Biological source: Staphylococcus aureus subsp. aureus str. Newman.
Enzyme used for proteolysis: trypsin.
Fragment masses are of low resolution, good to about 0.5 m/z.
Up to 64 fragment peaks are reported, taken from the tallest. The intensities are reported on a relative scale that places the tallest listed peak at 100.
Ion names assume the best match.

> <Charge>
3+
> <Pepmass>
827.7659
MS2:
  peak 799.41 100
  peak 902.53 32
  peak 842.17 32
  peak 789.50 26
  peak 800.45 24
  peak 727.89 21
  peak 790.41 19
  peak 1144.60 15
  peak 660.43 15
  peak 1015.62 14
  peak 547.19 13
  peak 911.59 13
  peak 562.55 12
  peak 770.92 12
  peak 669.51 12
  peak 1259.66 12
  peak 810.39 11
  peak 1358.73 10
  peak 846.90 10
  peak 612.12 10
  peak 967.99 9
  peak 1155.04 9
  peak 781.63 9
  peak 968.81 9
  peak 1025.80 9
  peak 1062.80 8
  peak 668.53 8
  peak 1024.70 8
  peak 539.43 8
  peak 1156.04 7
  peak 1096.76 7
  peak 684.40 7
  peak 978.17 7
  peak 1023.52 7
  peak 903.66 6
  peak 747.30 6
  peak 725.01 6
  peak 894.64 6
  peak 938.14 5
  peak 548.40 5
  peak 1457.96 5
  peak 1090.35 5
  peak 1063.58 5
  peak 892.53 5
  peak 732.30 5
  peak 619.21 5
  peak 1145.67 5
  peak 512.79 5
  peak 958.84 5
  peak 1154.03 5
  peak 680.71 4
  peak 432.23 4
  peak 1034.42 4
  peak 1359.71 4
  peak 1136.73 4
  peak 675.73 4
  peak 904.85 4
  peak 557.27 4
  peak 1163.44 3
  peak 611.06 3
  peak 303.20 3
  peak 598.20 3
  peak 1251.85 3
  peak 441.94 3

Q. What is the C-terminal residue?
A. Arginine (R)

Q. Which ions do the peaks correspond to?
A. {"y2": 303.20, "y3": 432.23, "b9++": 512.79, "y4": 547.19, "b10++": 562.55, "b11++": 612.12, "y5": 660.43, "b12++": 669.51, "b6": 684.40, "b13-H2O++": 725.01, "b14-H2O++": 781.63, "y6": 789.50, "b7": 799.41, "b7 M+1": 800.45, "y14++": 842.17, "b15++": 846.90, "y7": 902.53, "y7 M+1": 903.66, "b16++": 911.59, "b17++": 967.99, "y8": 1015.62, "b9": 1024.70, "b18++": 1025.80, "b19++": 1090.35, "y9": 1144.60, "y9 M+1": 1145.67, "y10": 1259.66, "y11": 1358.73, "y11 M+1": 1359.71}

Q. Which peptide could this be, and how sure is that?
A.
1. IELRGDDPKVVDEILELDEQR | 99%

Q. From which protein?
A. Serine--tRNA ligase (serS, A6QD48), residues 18 to 38.

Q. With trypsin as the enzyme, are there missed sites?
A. Missed after R4 and K9; count 2.